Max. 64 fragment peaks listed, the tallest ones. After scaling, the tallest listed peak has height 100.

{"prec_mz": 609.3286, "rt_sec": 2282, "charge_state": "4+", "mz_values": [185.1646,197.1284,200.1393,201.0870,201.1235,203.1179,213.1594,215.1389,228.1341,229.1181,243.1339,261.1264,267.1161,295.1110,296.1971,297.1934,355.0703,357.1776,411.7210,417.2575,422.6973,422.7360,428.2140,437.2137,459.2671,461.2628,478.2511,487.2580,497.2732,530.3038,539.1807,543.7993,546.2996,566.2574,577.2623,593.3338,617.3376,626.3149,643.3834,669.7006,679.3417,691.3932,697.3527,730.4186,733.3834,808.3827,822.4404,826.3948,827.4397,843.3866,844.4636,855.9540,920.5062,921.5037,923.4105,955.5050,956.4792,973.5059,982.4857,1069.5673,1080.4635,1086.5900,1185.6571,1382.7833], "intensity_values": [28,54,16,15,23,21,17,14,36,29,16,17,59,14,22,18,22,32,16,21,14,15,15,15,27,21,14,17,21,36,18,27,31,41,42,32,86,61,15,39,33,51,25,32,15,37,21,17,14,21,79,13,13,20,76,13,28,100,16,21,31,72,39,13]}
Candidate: AGVEAPAKEAEPVVLENLAENKR
Certainty: 0.99
Formula: C105H176N30O36
Monoisotopic mass: 2433.2864 Da
Error: -0.4 ppm
Intensity explained: 62%
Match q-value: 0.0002
From protein: Exonuclease SbcC (sbcC, Q8KDA7)
Location: 680-702
Fragment assignments:
185.1646	int(VL-CO)
197.1284	int(PV)
200.1393	a3
201.0870	int(EA)
201.1235	int(VE-CO)
213.1594	int(VL)
215.1389	int(LE-CO)
228.1341	b3
229.1181	int(VE)
243.1339	int(LE)
296.1971	int(PVV)
297.1934	int(PAK)
357.1776	b4
417.2575	y3
422.7360	y7²⁺
428.2140	b5
461.2628	y12³⁺
478.2511	y8-H2O²⁺
487.2580	y8²⁺
497.2732	int(PAKEA)
543.7993	y9²⁺
546.2996	y4
593.3338	y10²⁺
617.3376	y5
626.3149	int(PAKEAE)
669.7006	y18³⁺
691.3932	y12²⁺
730.4186	y6
827.4397	y7-NH3
844.4636	y7
855.9540	y15²⁺
956.4792	y8-NH3
973.5059	y8
1069.5673	y9-NH3
1086.5900	y9
1185.6571	y10
Likely also present: M[Oxidation]FDEIEFDR, 2+, precursor 609.26. Ions: b2 295.1110, y3 437.2137, b4 539.1807, y4 566.2574, y5 679.3417, y6 808.3827, y7 923.4105

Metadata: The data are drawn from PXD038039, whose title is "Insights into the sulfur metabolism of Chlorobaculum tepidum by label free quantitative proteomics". Biological source: Chlorobaculum tepidum TLS. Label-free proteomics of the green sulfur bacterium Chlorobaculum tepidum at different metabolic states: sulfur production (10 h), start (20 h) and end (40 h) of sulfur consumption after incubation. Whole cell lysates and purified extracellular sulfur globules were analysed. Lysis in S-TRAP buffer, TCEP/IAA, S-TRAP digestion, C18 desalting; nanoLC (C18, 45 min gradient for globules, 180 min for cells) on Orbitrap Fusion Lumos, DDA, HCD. Conditions of this sample: material: extracellular sulfur globules; time: 40 hours post incubation. enzyme=trypsin. Fragmentation = HCD.